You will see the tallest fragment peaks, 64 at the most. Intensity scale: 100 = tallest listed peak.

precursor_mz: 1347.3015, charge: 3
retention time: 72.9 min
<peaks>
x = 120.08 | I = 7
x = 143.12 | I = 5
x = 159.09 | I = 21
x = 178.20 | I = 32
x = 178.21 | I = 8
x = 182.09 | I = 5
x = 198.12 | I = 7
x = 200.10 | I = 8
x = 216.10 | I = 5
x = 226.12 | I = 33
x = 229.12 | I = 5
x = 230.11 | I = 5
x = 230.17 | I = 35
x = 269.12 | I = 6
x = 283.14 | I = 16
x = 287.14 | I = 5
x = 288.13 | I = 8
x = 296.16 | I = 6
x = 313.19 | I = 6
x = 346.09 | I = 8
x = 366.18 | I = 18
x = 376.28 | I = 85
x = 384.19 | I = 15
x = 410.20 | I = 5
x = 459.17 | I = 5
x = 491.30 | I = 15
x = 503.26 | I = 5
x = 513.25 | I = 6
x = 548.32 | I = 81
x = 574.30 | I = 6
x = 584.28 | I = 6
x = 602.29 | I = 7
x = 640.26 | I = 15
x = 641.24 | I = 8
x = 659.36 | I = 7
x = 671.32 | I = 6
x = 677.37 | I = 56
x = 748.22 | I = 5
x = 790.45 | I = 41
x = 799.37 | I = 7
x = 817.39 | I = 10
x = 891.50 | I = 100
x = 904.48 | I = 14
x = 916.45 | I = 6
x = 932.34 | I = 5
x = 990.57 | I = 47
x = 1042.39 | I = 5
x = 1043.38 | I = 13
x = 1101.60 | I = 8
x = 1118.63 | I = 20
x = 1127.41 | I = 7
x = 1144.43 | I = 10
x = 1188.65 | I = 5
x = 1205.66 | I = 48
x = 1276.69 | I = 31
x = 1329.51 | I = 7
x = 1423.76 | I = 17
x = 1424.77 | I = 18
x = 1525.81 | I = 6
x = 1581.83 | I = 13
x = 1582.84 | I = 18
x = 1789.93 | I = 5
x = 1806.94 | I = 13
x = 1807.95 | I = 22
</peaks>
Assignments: 120.08 imm. F | 159.09 imm. W | 182.09 b2-H2O | 198.12 internal-PQ-CO | 200.10 b2 | 216.10 internal-SQ | 226.12 internal-PQ | 229.12 internal-ID | 230.11 internal-QT | 230.17 cleaved tag | 269.12 internal-QTG-H2O | 283.14 internal-PQG | 287.14 internal-QTG | 296.16 b3-NH3 | 313.19 b3 | 346.09 internal-DDD | 376.28 y1 | 384.19 internal-PQGT | 410.20 b4-H2O | 459.17 internal-IDDD | 491.30 y2 | 548.32 y3 | 602.29 internal-PQGTFA | 640.26 b6-H2O | 641.24 b6-NH3 | 659.36 y4-H2O | 677.37 y4 | 790.45 y5 | 891.50 y6 | 932.34 b8 | 990.57 y7 | 1042.39 b9-H2O | 1043.38 b9-NH3 | 1101.60 y8-NH3 | 1118.63 y8 | 1144.43 b10-NH3 | 1205.66 y9 | 1276.69 y10 | 1329.51 b12-NH3 | 1423.76 y11 | 1424.77 y11 iso1 | 1581.83 y13 | 1582.84 y13 iso1 | 1789.93 y15-NH3 | 1806.94 y15 | 1807.95 y15 iso1
Top candidate: QAIDDDC[+57.0215]NQTGQMTAGLLDWPQGTFASQVTLEGDK[+229.1629], highly likely
Modifications: carbamidomethylation on C7 and a TMT 6/10/11-plex tag on K35
Formula: C168[13C]4H268N45[15N]O62S2
Theoretical neutral mass: 4038.8778 Da
Cleavages seen: 16 of 34
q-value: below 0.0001
Observed mass: 4038.883 Da
Stretches of unproven order: Q1-A2, D4-N8, Q9-W20, P21-Q22, G23-T24

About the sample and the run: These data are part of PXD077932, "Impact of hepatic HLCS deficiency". The sample was taken from Mus musculus. Recorded for this sample: run type: fraction series; material: liver; genotype: Hlcs floxed; time: 24 h fasted; tmt mix: eGFP-injected control and iCre-injected Hlcs liver knockout; fraction: 14. Protein cleavage by trypsin. Measured on Orbitrap Fusion Lumos (HCD).